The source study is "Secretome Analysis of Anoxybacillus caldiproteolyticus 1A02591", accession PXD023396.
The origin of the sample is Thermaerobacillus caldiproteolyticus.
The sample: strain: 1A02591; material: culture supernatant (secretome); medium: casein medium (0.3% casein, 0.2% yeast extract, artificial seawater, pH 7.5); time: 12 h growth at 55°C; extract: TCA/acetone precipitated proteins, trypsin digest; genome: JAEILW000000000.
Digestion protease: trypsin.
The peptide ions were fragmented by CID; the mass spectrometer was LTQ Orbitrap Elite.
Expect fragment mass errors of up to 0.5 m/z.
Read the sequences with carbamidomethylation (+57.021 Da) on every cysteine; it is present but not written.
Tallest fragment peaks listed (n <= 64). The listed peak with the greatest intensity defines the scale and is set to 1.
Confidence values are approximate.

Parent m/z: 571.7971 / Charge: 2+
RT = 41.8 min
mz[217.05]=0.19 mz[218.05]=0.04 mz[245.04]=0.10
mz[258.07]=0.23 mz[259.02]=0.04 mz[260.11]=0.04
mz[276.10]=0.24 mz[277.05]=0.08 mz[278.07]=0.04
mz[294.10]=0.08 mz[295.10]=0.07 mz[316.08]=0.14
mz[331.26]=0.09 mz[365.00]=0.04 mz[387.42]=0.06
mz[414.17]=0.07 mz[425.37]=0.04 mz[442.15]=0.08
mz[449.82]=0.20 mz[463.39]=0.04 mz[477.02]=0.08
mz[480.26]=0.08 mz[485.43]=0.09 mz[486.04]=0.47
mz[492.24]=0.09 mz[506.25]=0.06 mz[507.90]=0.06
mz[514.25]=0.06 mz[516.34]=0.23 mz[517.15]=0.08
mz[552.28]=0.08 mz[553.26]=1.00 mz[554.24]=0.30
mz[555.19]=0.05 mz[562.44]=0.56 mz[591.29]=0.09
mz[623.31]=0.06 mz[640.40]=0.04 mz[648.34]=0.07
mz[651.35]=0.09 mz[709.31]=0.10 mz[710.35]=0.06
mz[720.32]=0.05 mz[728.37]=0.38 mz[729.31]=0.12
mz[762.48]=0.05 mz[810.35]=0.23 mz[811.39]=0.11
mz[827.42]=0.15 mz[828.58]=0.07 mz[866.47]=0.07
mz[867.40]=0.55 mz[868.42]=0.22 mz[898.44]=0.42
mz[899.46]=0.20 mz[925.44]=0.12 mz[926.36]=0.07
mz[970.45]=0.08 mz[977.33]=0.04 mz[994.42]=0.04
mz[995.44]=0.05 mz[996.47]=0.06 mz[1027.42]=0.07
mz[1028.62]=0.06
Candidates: {"MIAVHVTDEK": "99%"}
Theoretical neutral mass: 1141.5801 Da | Matched intensity: 53% | Protein: Peptide deformylase (def, A0A7V9Z562) | Protein positions: 72-81 | Organism: Thermaerobacillus caldiproteolyticus | Observed mass: 1141.580 Da | Stretches of unproven order: T7-D8
Peak identities:
217.05,a(2)
245.04,b(2)
258.07,y(2)-H2O
276.10,y(2)
316.08,b(3)
414.17,y(7)^2
449.82,y(8)^2
492.24,y(4)
506.25,y(9)^2
552.28,b(5)
562.44,precursor-H2O^2
591.29,y(5)
623.31,a(6)
651.35,b(6)
728.37,y(6)
729.31,y(6) iso1
810.35,y(7)-NH3
811.39,y(7)-NH3 iso1
827.42,y(7)
828.58,y(7) iso1
867.40,b(8)
868.42,b(8) iso1
898.44,y(8)
899.46,y(8) iso1
994.42,y(9)-NH3
996.47,b(9)